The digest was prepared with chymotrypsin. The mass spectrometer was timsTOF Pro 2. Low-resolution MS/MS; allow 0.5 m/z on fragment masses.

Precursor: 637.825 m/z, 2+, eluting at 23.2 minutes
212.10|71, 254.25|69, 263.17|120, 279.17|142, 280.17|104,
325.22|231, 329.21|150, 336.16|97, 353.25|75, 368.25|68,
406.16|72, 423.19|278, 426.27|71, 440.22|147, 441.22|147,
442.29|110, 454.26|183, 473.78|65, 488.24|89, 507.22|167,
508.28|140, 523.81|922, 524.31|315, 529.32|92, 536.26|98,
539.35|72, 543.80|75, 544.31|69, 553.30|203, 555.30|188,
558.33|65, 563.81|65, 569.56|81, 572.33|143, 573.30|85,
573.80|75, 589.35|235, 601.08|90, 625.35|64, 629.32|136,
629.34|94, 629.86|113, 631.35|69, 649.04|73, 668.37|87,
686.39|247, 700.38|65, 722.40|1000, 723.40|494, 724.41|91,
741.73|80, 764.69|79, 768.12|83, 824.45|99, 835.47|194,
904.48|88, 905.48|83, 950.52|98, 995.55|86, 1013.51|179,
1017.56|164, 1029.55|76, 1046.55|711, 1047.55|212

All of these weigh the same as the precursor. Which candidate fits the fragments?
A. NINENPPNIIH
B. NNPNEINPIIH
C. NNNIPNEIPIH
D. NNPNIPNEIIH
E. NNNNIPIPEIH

Answer: D

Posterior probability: 0.99
Fragment annotation: y6 722.40, y9++ 523.81, y9 1046.55, y6 isotope 723.40, b4-NH3 423.19, y9 isotope 1047.55, b5 553.30, y7 835.47, b4 440.22, b5-NH3 536.26, y9-NH3 1029.55, b2-NH3 212.10, y5 625.35